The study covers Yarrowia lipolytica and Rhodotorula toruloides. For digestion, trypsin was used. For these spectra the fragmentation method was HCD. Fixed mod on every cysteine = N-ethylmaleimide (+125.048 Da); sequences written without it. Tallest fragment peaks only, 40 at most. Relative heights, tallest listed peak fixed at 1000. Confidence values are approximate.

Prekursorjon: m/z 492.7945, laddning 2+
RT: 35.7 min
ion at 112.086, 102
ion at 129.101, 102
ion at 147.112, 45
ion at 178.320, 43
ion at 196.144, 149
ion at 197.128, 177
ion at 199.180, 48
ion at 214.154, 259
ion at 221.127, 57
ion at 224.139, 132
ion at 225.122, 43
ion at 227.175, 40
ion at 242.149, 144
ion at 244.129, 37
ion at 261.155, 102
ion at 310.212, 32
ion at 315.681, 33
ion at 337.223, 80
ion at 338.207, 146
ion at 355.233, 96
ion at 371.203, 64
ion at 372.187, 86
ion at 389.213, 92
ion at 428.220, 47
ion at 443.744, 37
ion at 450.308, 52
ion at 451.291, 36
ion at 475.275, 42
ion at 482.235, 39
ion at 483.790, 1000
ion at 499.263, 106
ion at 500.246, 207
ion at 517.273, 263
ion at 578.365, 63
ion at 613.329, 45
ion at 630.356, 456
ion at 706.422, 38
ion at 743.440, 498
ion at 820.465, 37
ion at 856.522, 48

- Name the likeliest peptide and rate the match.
  QLLLQQNK, 0.99

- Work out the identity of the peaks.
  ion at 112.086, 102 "?"
ion at 129.101, 102 "y1-H2O"
ion at 147.112, 45 "y1"
ion at 178.320, 43 "?"
ion at 196.144, 149 "?"
ion at 197.128, 177 "?"
ion at 199.180, 48 "internal-LL-CO"
ion at 214.154, 259 "a2"
ion at 221.127, 57 "?"
ion at 224.139, 132 "b2-H2O"
ion at 225.122, 43 "b2-NH3"
ion at 227.175, 40 "internal-LL"
ion at 242.149, 144 "b2"
ion at 244.129, 37 "y2-NH3"
ion at 261.155, 102 "y2"
ion at 310.212, 32 "?"
ion at 315.681, 33 "y5++"
ion at 337.223, 80 "b3-H2O"
ion at 338.207, 146 "b3-NH3"
ion at 355.233, 96 "b3"
ion at 371.203, 64 "y3-H2O"
ion at 372.187, 86 "y3-NH3"
ion at 389.213, 92 "y3"
ion at 428.220, 47 "?"
ion at 443.744, 37 "?"
ion at 450.308, 52 "b4-H2O"
ion at 451.291, 36 "b4-NH3"
ion at 475.275, 42 "?"
ion at 482.235, 39 "?"
ion at 483.790, 1000 "p-H2O++"
ion at 499.263, 106 "y4-H2O"
ion at 500.246, 207 "y4-NH3"
ion at 517.273, 263 "y4"
ion at 578.365, 63 "b5-H2O"
ion at 613.329, 45 "y5-NH3"
ion at 630.356, 456 "y5"
ion at 706.422, 38 "b6-H2O"
ion at 743.440, 498 "y6"
ion at 820.465, 37 "b7-H2O"
ion at 856.522, 48 "y7"

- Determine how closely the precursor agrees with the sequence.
  The expected m/z is 492.7955, making the error -2.0 ppm.

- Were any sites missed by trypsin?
  No.

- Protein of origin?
  BY PROTMAP: gi|342321232|gb|EGU13166.1| ADP/ATP carrier receptor [Rhodotorula glutinis ATCC 204091] (FGENESH: predicted gene_9.508, A0A0K3CQ54, Rhodotorula toruloides), residues 534 to 541 (other genes whose proteins hold it: 3).

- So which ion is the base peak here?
  m/z 483.790 is assigned as p-H2O++, that is, the whole peptide after loss of water.